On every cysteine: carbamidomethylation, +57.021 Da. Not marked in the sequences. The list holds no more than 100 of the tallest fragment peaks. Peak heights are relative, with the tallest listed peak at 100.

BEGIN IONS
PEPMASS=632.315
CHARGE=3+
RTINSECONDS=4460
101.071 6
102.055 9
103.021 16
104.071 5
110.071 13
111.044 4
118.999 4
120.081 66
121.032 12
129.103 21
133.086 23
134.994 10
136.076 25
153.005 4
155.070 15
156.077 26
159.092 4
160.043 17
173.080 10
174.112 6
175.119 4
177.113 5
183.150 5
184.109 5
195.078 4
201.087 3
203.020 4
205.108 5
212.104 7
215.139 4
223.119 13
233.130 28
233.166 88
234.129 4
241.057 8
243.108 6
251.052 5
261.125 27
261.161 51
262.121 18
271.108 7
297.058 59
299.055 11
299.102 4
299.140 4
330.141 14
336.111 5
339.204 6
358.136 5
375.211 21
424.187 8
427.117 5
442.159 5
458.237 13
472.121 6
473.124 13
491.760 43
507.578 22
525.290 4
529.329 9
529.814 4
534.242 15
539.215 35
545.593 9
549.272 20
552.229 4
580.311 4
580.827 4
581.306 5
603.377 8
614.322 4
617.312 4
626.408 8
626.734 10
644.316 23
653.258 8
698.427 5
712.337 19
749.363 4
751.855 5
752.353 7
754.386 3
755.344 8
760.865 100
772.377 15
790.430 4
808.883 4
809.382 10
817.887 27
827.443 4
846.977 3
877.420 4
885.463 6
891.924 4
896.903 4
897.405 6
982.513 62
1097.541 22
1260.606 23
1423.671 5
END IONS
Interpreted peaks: 156.077 y(1) +H, 243.108 y(2) +S, 330.141 y(3) +S, 458.237 y(4) +K, 644.316 y(5) +W, 772.377 y(6) +Q, 885.463 y(7) +L, 982.513 y(8) +P, 491.760 y(8)²⁺, 1097.541 y(9) +D, 549.272 y(9)²⁺, 1260.606 y(10) +Y, 1423.671 y(11) +Y, 712.337 y(11)²⁺, 760.865 y(12)²⁺ +P, 507.578 y(12)³⁺, 817.887 y(13)²⁺ +N, 545.593 y(13)³⁺, 261.161 b(2) +LF, 755.344 y(6)-NH3, 751.855 y(12)-H2O²⁺, 752.353 y(12)-NH3²⁺, 808.883 y(13)-H2O²⁺, 617.312 b(5)-H2O, 233.166 a(2), 184.109 internal NP-CO, 212.104 internal NP, 233.130 internal PY-CO, 261.125 internal PY, 262.121 internal FN, 339.204 internal PLQ, 424.187 internal PYY, 442.159 internal YYD, 539.215 internal PYYD, 101.071 Imm-Q, 110.071 Imm-H, 120.081 Imm-F, 136.076 Imm-Y, 159.092 Imm-W
Rank 1: LFNPYYDPLQWKSSH
Confidence: almost certain
Molecular formula: C91H123N21O24
Calculated monoisotopic mass: 1893.9050 Da
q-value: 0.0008
Organism: Homo sapiens
Measured neutral mass: 1893.923 Da

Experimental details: Taxonomy: Homo sapiens. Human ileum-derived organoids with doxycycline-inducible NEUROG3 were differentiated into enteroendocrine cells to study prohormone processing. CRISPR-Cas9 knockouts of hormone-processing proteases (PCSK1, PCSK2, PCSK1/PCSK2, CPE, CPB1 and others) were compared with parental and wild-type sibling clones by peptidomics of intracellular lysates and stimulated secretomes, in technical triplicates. The sample: genotype: wild type. Protease: none. Run on Orbitrap Exploris 480.